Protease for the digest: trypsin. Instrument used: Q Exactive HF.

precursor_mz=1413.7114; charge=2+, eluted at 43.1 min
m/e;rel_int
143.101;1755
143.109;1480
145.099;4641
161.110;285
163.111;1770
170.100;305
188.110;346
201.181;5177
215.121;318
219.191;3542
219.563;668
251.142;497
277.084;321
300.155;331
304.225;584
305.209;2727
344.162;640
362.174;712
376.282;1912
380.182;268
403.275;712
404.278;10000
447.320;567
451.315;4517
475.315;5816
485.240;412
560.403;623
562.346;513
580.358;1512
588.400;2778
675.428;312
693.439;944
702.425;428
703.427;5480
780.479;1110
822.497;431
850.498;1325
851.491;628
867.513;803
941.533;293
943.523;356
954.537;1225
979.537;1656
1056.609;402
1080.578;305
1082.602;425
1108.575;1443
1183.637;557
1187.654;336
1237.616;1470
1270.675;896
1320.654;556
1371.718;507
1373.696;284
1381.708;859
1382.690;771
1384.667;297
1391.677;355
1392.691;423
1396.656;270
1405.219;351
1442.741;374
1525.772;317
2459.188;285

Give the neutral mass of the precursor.
2825.408 Da = 2 × (m/z − 1.00728).

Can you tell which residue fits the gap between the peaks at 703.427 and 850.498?
It works out to 147.071, which fits phenylalanine (F) (residue mass 147.068).

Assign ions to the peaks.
[(451.315, "y1 +K[iTRAQ8plex]"), (580.358, "y2 +E"), (693.439, "y3 +L"), (780.479, "y4 +S"), (867.513, "y5 +S"), (954.537, "y6 +S"), (1082.602, "y7 +Q"), (1183.637, "y8 +T"), (1270.675, "y9 +S"), (1371.718, "y10 +T"), (1442.741, "y11 +A"), (404.278, "b1 +[iTRAQ8plex]-V"), (475.315, "b2 +A"), (588.400, "b3 +L"), (703.427, "b4 +D"), (850.498, "b5 +F"), (979.537, "b6 +E"), (1108.575, "b7 +E"), (1237.616, "b8 +E"), (1384.667, "b9 +M[Oxidation]"), (562.346, "y2-H2O"), (675.428, "y3-H2O"), (1320.654, "b9-CH4SO"), (376.282, "a1"), (447.320, "a2"), (560.403, "a3"), (822.497, "a5"), (1080.578, "a7"), (1381.708, "p-CH4SO^2+"), (277.084, "int. EM[Oxidation]"), (300.155, "int. ALD"), (305.209, "intact tag")]

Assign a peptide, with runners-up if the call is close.
[iTRAQ8plex]-VALDFEEEM[Oxidation]ATSTQSSSLEK[iTRAQ8plex]
Assignment confidence: 99%